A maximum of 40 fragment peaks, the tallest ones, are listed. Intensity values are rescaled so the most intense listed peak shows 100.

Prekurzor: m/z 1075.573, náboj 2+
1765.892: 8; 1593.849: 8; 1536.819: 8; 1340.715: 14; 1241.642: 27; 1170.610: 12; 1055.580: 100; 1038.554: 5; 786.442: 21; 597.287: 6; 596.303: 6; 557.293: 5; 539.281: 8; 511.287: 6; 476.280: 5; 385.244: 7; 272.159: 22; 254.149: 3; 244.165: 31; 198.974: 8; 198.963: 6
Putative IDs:
1. (cam)-TLLGDGPVVADPTAPNVTVTR: 70%
2. another sequence or form: 30%
Neutral mass: 2149.131 Da
Assigned peaks:
1765.892: 8 <y18>; 1593.849: 8 <y16>; 1536.819: 8 <y15>; 1340.715: 14 <y13>; 1241.642: 27 <y12>; 1170.610: 12 <y11>; 1055.580: 100 <y10>; 1038.554: 5 <y10-NH3>; 786.442: 21 <y7>; 597.287: 6 <?>; 596.303: 6 <b6-H2O>; 557.293: 5 <b5>; 539.281: 8 <b5-H2O>; 511.287: 6 <int PNVTV>; 476.280: 5 <y4>; 385.244: 7 <b3>; 272.159: 22 <b2>; 254.149: 3 <b2-H2O>; 244.165: 31 <a2>; 198.974: 8 <?>; 198.963: 6 <?>

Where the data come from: The sample was taken from Bos taurus. Sample details: strain: TBL20 (BL20 infected with Theileria annulata Hissar); material: extracellular vesicles from culture supernatant; treatment: Theileria annulata infection; time: 12 hours conditioning; medium: RPMI with 20% EV-depleted fetal calf serum; extract: ultracentrifugation EV pellet, tryptic digest. The peptides come from proteins digested with trypsin. MS/MS acquired on Q Exactive.